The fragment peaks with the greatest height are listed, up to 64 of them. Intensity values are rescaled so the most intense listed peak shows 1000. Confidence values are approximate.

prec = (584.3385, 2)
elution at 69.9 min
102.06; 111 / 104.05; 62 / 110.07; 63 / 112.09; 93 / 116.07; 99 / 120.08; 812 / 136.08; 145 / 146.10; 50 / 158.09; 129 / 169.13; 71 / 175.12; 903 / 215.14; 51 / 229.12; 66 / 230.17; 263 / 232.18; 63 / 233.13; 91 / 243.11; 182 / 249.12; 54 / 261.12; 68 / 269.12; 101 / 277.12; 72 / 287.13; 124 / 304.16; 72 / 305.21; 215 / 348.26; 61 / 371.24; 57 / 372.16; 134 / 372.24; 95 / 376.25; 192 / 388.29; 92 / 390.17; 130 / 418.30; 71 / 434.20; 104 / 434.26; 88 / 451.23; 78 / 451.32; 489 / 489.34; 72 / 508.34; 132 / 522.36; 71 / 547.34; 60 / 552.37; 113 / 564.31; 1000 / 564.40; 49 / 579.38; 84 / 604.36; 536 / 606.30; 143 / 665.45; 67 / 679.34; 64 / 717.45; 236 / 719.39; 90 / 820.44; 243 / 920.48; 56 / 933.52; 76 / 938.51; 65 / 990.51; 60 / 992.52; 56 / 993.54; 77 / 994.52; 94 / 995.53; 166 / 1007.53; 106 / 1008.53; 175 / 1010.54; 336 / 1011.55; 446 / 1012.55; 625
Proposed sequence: [+304.2071]-AIDLFER (low, 50%) / [+304.2071]-ALDLFER (low, 50%)
The I/L forms fit the peaks equally well.
Matched peaks under the best match: 102.06 is imm(E); 112.09 is imm(R-NH3); 120.08 is imm(F); 158.09 is y1-NH3; 175.12 is y1; 229.12 is internal ID; 249.12 is internal FE-CO; 277.12 is internal FE; 287.13 is y2-NH3; 304.16 is y2; 305.21 is cleaved tag; 348.26 is a1; 376.25 is b1; 434.20 is y3-NH3; 451.23 is y3; 489.34 is b2; 564.31 is y4; 604.36 is b3; 679.34 is y5; 717.45 is b4

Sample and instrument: Sampled organism(s): Arabidopsis thaliana. The sample: material: seedlings; medium: MS solid medium. The proteins had been digested by trypsin. Setup: Q Exactive HF, HCD.